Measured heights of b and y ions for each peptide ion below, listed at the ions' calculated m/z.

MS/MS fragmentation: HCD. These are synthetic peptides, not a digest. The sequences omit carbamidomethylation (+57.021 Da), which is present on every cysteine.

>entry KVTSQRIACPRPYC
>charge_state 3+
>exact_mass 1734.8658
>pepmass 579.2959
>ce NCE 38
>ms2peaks
* 754.858 [1.000] "y12++"
* 804.393 [0.670] "y13++"
* 179.048 [0.170] "y1"
* 923.386 [0.170] "y7"
* 439.165 [0.160] "y3"
* 692.318 [0.160] "y5"
* 704.335 [0.160] "y11++"
* 1036.470 [0.120] "y8"
* 852.349 [0.080] "y6"
* 342.112 [0.070] "y2"
* 228.171 [0.040] "b2"
* 660.819 [0.040] "y10++"
* 596.789 [0.030] "y9++"
* 571.311 [0.020] "b10++"

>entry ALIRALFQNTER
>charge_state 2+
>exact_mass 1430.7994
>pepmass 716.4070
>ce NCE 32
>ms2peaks
* 175.119 [1.000] "y1"
* 978.500 [0.480] "y8"
* 1257.695 [0.390] "b11"
* 794.379 [0.290] "y6"
* 907.463 [0.240] "y7"
* 185.128 [0.190] "b2"
* 454.314 [0.190] "b4"
* 638.435 [0.180] "b6"
* 785.503 [0.180] "b7"
* 913.562 [0.150] "b8"
* 1128.652 [0.060] "b10"
* 405.209 [0.050] "y3"
* 647.311 [0.050] "y5"
* 298.213 [0.040] "b3"
* 304.162 [0.040] "y2"
* 567.804 [0.040] "y9++"
* 624.346 [0.040] "y10++"
* 1027.605 [0.040] "b9"
* 519.252 [0.030] "y4"
* 525.351 [0.030] "b5"

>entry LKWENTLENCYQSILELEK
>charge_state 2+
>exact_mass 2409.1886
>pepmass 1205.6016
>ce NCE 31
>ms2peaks
* 631.366 [1.000] "y5"
* 518.282 [0.830] "y4"
* 389.239 [0.800] "y3"
* 1525.720 [0.770] "y12"
* 1396.678 [0.670] "y11"
* 1638.804 [0.580] "y13"
* 276.155 [0.530] "y2"
* 831.482 [0.530] "y7"
* 242.186 [0.450] "b2"
* 428.266 [0.430] "b3"
* 1282.635 [0.410] "y10"
* 147.113 [0.370] "y1"
* 1122.604 [0.340] "y9"
* 959.541 [0.330] "y8"
* 744.450 [0.310] "y6"
* 557.308 [0.300] "b4"
* 1853.895 [0.300] "y15"
* 1014.525 [0.290] "b8"
* 885.483 [0.280] "b7"
* 772.399 [0.230] "b6"
* 1739.852 [0.230] "y14"
* 1982.938 [0.190] "y16"
* 671.351 [0.160] "b5"
* 833.880 [0.140] "b13++"
* 1149.060 [0.140] "y18++"
* 1128.568 [0.130] "b9"
* 1451.662 [0.130] "b11"
* 1779.837 [0.120] "b14"
* 1579.721 [0.110] "b12"
* 1666.753 [0.110] "b13"

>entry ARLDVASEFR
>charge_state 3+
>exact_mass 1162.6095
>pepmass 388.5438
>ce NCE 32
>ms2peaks
* 456.257 [1.000] "b4"
* 538.262 [0.420] "y4"
* 322.187 [0.380] "y2"
* 555.325 [0.290] "b5"
* 451.230 [0.120] "y3"
* 609.299 [0.110] "y5"
* 175.119 [0.100] "y1"
* 228.146 [0.060] "b2"
* 341.230 [0.040] "b3"
* 626.362 [0.040] "b6"
* 228.632 [0.030] "b4++"

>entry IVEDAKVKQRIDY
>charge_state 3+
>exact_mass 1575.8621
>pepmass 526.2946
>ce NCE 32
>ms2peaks
* 682.862 [1.000] "y11++"
* 732.396 [0.650] "y12++"
* 560.827 [0.280] "y9++"
* 618.341 [0.200] "y10++"
* 182.081 [0.190] "y1"
* 213.160 [0.180] "b2"
* 822.447 [0.160] "y6"
* 921.515 [0.140] "y7"
* 694.352 [0.100] "y5"
* 525.309 [0.040] "y8++"
* 566.293 [0.040] "y4"
* 584.346 [0.030] "b10++"
* 297.108 [0.020] "y2"
* 461.261 [0.020] "y7++"
* 698.401 [0.020] "b12++"
* 1049.610 [0.020] "y8"

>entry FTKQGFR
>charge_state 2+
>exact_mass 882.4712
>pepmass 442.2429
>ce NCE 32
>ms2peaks
* 507.267 [1.000] "y4"
* 635.362 [0.850] "y5"
* 736.410 [0.420] "y6"
* 379.209 [0.390] "y3"
* 318.185 [0.300] "y5++"
* 368.709 [0.260] "y6++"
* 175.119 [0.110] "y1"
* 249.123 [0.100] "b2"
* 505.277 [0.050] "b4"
* 322.187 [0.030] "y2"